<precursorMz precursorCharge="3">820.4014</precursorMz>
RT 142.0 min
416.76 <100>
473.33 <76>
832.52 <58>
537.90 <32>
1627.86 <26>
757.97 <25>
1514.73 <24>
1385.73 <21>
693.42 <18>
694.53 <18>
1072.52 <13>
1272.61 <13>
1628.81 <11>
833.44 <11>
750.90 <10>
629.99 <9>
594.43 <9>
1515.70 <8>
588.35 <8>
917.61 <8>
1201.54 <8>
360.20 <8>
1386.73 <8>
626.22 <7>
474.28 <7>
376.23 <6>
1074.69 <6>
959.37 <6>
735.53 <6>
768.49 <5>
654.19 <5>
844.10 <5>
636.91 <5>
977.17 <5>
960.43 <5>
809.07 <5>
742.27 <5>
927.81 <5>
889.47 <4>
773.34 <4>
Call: EYFGEFGEIEAIELPM[+15.9949]DPK[+229.1629]
Estimated confidence: very high
PTMs: oxidation on M16 and a TMT 6/10/11-plex tag on K19; Molecular formula: C110[13C]4H168N21[15N]O36S; Calculated monoisotopic mass: 2458.1817 Da; Mass error: +0.3 ppm; Backbone bonds with an ion: 13 of 18; From protein: Heterogeneous nuclear ribonucleoprotein A/B (HNRNPAB, Q99729); Protein's organism: Homo sapiens; Observed mass: 2458.182 Da; Residues the ladder does not order: E1-E5, G7-E8
Identified fragments: [(416.76, "y5++"), (473.33, "y2"), (832.52, "y5"), (537.90, "y7++"), (1627.86, "b14"), (757.97, "b13++"), (1514.73, "b13"), (1385.73, "b12"), (693.42, "b12++"), (1072.52, "b9"), (1272.61, "b11"), (1628.81, "b14 M+1"), (833.44, "y5 M+1"), (750.90, "y11++"), (629.99, "y9++"), (594.43, "y8++"), (1515.70, "b13 M+1"), (588.35, "y3"), (917.61, "y14++"), (1201.54, "b10"), (1386.73, "b12 M+1"), (626.22, "b5"), (474.28, "y2 M+1"), (376.23, "y1"), (1074.69, "y7"), (959.37, "b8"), (735.53, "y4"), (844.10, "y13++"), (636.91, "b11++"), (773.34, "b6")]

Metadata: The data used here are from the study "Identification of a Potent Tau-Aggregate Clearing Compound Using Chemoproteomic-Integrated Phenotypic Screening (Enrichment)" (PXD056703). Biological source: Homo sapiens. Chemoproteomic target identification for a tau-aggregate clearing compound: SH-SY5Y cells were treated with photoaffinity/alkyne probe compounds with or without excess competitor compound, and probe-labelled proteins were enriched and quantified by TMT multiplexing. The study aims to find the protein targets (e.g. ER thioredoxin-domain proteins) that mediate tau aggregate clearance. Experimental condition: strain: SH-SY5Y; material: cell lysate; extract: streptavidin enrichment of probe-labelled proteins. Proteins were proteolysed with trypsin. The mass spectrometer used was Orbitrap Fusion Lumos, with CID as the fragmentation method. Expect fragment mass errors of up to 0.5 m/z.